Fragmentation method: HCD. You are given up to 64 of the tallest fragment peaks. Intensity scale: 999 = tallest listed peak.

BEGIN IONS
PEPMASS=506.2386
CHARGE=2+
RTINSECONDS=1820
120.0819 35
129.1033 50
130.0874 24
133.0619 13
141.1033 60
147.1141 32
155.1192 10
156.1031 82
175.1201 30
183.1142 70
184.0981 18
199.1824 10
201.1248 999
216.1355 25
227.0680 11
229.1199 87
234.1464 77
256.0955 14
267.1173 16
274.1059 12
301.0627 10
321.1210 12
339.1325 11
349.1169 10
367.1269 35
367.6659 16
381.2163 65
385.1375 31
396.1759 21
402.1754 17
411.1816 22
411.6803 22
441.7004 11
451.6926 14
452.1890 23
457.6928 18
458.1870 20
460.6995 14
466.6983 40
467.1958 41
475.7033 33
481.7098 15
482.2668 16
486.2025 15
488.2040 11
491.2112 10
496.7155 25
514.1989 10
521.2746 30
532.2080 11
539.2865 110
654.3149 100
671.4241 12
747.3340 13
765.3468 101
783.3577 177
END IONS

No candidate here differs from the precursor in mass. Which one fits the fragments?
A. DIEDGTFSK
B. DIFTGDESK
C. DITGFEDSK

Answer: A, DIEDGTFSK. Ion matches (b and y): 8 for A, 4 for B and 4 for C.

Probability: 0.99
Fragment ions: 201.12 -> a2; 783.36 -> y7; 539.29 -> y5; 765.35 -> y7-H2O; 654.31 -> y6; 229.12 -> b2; 234.15 -> y2; 381.22 -> y3; 129.10 -> y1-H2O; 120.08 -> imm(F); 147.11 -> y1; 521.27 -> y5-H2O; 216.14 -> y2-H2O; 130.09 -> y1-NH3; 482.27 -> y4; 256.10 -> int. DGT-H2O; 274.11 -> int. DGT